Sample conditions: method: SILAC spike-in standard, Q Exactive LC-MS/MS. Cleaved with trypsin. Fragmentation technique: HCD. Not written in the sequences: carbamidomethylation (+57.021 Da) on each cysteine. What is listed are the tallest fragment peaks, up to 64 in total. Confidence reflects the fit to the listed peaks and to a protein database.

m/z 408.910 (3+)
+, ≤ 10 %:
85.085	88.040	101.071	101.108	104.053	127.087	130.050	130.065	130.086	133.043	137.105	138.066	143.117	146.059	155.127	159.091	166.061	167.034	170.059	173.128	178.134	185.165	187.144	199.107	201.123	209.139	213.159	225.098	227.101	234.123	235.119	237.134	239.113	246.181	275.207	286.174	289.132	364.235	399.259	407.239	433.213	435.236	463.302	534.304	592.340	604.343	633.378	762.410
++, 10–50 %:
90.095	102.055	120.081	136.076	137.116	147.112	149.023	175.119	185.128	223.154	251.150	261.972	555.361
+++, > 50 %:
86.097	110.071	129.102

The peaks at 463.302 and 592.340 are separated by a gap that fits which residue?
The interval measures 129.038 and matches glutamine (Q) with deamidation, residue mass 129.043.

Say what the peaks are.
ion	m/z
y1 +K	147.11
y2 +K	275.21
y3 +C	435.24
y4 +V	534.30
y5 +V	633.38
y6 +Q(+0.98)	762.41
b2 +LH	251.15
b3 +I	364.24
b4 +V	463.30
b5 +Q(+0.98)	592.34
y1-H2O	129.10
y1-NH3	130.09
a2	223.15
internal-IV-CO	185.17
internal-IV	213.16
internal-CK	289.13
immonium L/I	86.10
immonium K	101.11
immonium H	110.07
immonium C(cam)	133.04

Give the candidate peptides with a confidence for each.
LHIVQ(+0.98)VVCKK (confidence 99%)

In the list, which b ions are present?
b2, b3, b4 and b5.